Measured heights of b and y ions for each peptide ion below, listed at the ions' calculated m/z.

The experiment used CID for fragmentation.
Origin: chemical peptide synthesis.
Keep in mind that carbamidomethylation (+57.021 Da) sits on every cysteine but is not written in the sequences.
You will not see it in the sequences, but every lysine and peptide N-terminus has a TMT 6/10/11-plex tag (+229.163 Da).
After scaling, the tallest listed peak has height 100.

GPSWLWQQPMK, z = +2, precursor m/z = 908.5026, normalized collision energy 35
287.19 4 <b1>; 376.28 31 <y1>; 471.28 8 <b3>; 507.32 7 <y2>; 604.37 100 <y3>
657.36 36 <b4>; 716.88 12 <y9(2+)>; 732.43 16 <y4>; 765.41 2 <y10(2+)>; 770.44 49 <b5>
860.49 24 <y5>; 956.52 28 <b6>; 1046.57 44 <y6>; 1084.58 38 <b7>; 1159.65 20 <y7>
1212.64 61 <b8>; 1309.69 1 <b9>; 1345.73 5 <y8>; 1432.76 1 <y9>; 1440.73 10 <b10>
1529.81 5 <y10>

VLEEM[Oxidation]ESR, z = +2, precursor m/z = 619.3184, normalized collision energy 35
175.12 3 <y1>; 262.15 100 <y2>; 329.24 28 <b1>; 391.19 4 <y3>; 442.32 16 <b2>
538.23 31 <y4>; 571.37 50 <b3>; 667.27 32 <y5>; 700.41 50 <b4>; 796.31 9 <y6>
847.44 13 <b5>; 909.40 28 <y7>; 976.49 75 <b6>; 1063.52 21 <b7>

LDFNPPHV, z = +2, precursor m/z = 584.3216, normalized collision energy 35
255.15 11 <y2>; 343.25 2 <b1>; 352.20 8 <y3>; 449.25 50 <y4>; 458.28 20 <b2>
525.78 52 <b7(2+)>; 563.29 2 <y5>; 605.35 5 <b3>; 710.36 8 <y6>; 719.39 100 <b4>
816.45 14 <b5>; 825.39 1 <y7>; 913.50 2 <b6>

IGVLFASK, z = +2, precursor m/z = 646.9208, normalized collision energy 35
343.25 37 <b1>; 376.28 33 <y1>; 400.28 43 <b2>; 447.29 2 <y6(2+)>; 463.31 49 <y2>
499.34 85 <b3>; 534.34 60 <y3>; 612.43 83 <b4>; 681.41 99 <y4>; 759.50 48 <b5>
794.50 100 <y5>; 830.53 36 <b6>; 893.57 17 <y6>; 917.57 19 <b7>; 950.59 95 <y7>

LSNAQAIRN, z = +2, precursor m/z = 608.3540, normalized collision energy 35
289.16 2 <y2>; 343.25 17 <b1>; 402.25 3 <y3>; 430.29 7 <b2>; 473.28 4 <y4>
542.33 100 <b8(2+)>; 544.33 18 <b3>; 601.34 2 <y5>; 615.37 8 <b4>; 672.38 6 <y6>
743.42 23 <b5>; 786.42 9 <y7>; 814.46 36 <b6>; 873.45 32 <y8>; 927.55 23 <b7>